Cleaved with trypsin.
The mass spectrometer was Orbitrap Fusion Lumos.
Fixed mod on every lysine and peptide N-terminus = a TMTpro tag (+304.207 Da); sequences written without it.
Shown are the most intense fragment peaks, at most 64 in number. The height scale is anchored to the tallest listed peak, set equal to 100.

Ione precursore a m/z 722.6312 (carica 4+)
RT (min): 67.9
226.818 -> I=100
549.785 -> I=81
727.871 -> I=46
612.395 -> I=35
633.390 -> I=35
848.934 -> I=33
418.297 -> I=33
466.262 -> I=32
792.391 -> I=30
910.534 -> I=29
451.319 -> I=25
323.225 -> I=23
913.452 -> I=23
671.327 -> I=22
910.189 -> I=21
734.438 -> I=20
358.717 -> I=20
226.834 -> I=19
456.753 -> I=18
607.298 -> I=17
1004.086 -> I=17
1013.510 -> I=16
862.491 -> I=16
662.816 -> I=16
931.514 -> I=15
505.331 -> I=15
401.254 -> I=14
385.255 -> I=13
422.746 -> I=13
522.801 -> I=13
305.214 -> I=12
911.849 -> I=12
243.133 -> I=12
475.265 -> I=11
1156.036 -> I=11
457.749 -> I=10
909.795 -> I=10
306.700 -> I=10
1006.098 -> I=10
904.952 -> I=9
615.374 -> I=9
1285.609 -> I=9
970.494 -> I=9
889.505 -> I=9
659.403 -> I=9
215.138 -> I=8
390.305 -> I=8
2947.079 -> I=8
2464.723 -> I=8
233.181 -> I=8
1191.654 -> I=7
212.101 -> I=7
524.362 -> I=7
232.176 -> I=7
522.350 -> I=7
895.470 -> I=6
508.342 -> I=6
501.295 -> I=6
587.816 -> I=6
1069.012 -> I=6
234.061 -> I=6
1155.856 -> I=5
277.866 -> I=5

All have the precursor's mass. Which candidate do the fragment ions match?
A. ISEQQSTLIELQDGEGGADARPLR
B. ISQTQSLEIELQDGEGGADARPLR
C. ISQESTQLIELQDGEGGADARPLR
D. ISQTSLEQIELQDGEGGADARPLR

(B)
The b and y ion matches total 13 for A, 18 for B, 14 for C and 15 for D.

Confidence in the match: high, 99%
What each peak is: 215.138 is int(LE-CO); 243.133 is int(LE); 305.214 is tag ion; 306.700 is y5++; 385.255 is y3; 390.305 is a1; 418.297 is b1; 456.753 is y9++; 505.331 is b2; 549.785 is y11++; 607.298 is y12++; 612.395 is y5; 615.374 is b3-H2O; 633.390 is b3; 662.816 is y13-NH3++; 671.327 is y13++; 727.871 is y14++; 734.438 is b4; 792.391 is y15++; 848.934 is y16++; 862.491 is b5; 895.470 is y9-NH3; 913.452 is y17++; 931.514 is b6-H2O; 1013.510 is y19++; 1191.654 is b8